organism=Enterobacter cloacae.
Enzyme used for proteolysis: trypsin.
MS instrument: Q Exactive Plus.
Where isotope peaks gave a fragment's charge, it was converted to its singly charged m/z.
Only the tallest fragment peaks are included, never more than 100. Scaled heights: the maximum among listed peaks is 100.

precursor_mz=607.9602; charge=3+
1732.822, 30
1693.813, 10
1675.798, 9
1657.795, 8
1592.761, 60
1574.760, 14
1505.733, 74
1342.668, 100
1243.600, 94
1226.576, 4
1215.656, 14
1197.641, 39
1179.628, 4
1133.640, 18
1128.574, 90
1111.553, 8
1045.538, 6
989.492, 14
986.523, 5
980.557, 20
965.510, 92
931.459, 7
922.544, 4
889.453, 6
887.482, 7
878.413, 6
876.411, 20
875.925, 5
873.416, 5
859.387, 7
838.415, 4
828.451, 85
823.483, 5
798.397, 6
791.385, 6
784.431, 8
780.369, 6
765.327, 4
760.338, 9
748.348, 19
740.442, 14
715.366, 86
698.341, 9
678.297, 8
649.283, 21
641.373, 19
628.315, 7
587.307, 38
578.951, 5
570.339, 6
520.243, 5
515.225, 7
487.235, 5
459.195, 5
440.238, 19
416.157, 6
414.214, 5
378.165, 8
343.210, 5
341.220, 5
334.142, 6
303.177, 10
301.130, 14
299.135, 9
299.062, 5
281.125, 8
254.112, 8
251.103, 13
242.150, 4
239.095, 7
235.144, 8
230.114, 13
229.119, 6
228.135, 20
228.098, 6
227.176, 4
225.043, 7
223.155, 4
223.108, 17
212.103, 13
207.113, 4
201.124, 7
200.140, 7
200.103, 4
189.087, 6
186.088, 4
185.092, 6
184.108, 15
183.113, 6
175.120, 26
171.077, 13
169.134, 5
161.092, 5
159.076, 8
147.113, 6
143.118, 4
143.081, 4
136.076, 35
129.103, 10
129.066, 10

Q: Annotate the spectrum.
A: 175.120 = y1 +R, 303.177 = y2 +Q, 440.238 = y3 +H, 587.307 = y4 +F, 715.366 = y5 +Q, 828.451 = y6 +I, 965.510 = y7 +H, 1128.574 = y8 +Y, 1243.600 = y9 +D, 1342.668 = y10 +V, 1505.733 = y11 +Y, 1592.761 = y12 +S, 1693.813 = y13 +T, 875.925 = y14^2+ +G, 129.066 = b2 +AG, 230.114 = b3 +T, 698.341 = y5-17, 1111.553 = y8-17, 1226.576 = y9-17, 1574.760 = y12-18, 1675.798 = y13-18, 1732.822 = y14-18, 212.103 = b3-18, 299.135 = b4-18, 159.076 = int. GT, 161.092 = int. TS-28, 171.077 = int. TS-18, 189.087 = int. TS, 223.108 = int. SY-28, 242.150 = int. IQ, 251.103 = int. SY, 301.130 = int. YH, 378.165 = int. YVD, 414.214 = int. YHI, 416.157 = int. DYH, 515.225 = int. VDYH, 136.076 = Imm-Y

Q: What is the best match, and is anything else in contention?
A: AGTSYVDYHIQFHQR, probability 99%

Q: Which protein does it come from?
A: Xaa-Pro dipeptidase (pepQ, A0AAW6NPZ9), residues 290 to 304 (not unique: other genes encoding it, 1).

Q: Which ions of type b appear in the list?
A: b2 and b3.

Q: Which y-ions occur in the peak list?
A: y1, y2, y3, y4, y5, y6, y7, y8, y9, y10, y11, y12, y13 and y14.

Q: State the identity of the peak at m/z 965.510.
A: m/z 965.510 corresponds to y7, i.e. the last 7 residues (HIQFHQR), charge 1+.